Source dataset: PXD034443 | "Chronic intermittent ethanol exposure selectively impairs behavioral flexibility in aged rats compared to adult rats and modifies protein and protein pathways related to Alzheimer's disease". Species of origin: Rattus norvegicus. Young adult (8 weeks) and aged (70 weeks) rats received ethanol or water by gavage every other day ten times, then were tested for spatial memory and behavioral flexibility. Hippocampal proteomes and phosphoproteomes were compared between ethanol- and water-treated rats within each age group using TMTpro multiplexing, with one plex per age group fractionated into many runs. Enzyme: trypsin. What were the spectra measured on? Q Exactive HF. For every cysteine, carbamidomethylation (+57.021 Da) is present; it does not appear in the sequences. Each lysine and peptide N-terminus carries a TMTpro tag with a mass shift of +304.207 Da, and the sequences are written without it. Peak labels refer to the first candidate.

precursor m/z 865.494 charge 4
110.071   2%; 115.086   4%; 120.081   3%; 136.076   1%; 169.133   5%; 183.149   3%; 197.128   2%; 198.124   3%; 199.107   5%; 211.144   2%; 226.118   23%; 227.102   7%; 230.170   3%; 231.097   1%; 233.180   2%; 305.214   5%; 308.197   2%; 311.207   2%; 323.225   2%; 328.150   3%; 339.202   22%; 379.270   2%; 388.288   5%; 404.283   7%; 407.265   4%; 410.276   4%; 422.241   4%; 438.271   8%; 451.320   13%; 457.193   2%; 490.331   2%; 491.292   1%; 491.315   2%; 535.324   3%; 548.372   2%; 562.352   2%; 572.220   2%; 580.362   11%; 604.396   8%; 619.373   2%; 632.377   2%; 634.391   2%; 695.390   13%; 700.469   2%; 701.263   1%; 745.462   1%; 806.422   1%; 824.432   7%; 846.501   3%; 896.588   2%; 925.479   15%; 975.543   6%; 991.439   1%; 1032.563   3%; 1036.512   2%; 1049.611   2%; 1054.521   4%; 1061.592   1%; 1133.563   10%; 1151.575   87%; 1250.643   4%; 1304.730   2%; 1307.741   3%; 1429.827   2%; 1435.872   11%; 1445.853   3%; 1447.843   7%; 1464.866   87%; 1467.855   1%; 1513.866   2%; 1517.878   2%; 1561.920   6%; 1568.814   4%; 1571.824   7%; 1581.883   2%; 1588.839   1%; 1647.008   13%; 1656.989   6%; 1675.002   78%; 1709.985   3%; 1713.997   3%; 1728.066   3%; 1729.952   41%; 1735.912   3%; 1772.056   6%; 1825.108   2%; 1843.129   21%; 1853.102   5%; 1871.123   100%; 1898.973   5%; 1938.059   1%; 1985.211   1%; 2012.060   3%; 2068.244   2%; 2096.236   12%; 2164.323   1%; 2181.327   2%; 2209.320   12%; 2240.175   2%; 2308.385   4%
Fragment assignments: 451.320 (y1); 580.362 (y2); 695.390 (y3); 824.432 (y4); 925.479 (y5); 1054.521 (y6); 1151.575 (y7); 1250.643 (y8); 1588.839 (y11); 404.283 (b1); 491.315 (b2); 604.396 (b3); 846.501 (b5); 975.543 (b6); 1032.563 (b7); 1464.866 (b8); 1561.920 (b9); 1675.002 (b10); 1772.056 (b11); 1871.123 (b12); 2096.236 (b14); 2209.320 (b15); 2308.385 (b16); 562.352 (y2-H2O); 806.422 (y4-H2O); 1036.512 (y6-H2O); 1133.563 (y7-H2O); 1571.824 (y11-NH3); 1447.843 (b8-NH3); 1656.989 (b10-H2O); 1853.102 (b12-H2O); 1647.008 (a10); 1843.129 (a12); 2068.244 (a14); 2181.327 (a15); 169.133 (int PV-CO); 183.149 (int PL-CO); 197.128 (int PV); 198.124 (int PQ-CO); 199.107 (int PE-CO); 211.144 (int PL); 226.118 (int PQ); 227.102 (int PE); 231.097 (int ET); 308.197 (int PLP); 328.150 (int PET); 339.202 (int PQL); 407.265 (int PLPV); 422.241 (int PVPQ); 438.271 (int VPQL); 457.193 (int PETE); 490.331 (int GK); 535.324 (int PVPQL); 572.220 (int PETED); 619.373 (int EGK); 632.377 (int PLPVPQ); 634.391 (int PVPQLV); 700.469 (int GKPL); 701.263 (int PETEDE); 305.214 (whole tag)
Match: VSLNQEGKPLPVPQLVPETEDEK
Certainty: 0.99
Elemental formula: C136[13C]21H259N31[15N]6O48 | Monoisotopic mass: 3457.9490 Da | Matched intensity: 83% | Cleavages seen: 20 of 22 | Peptide ends: one end was not made by the enzyme | Residues the ladder does not order: N4-Q5, P13-Q14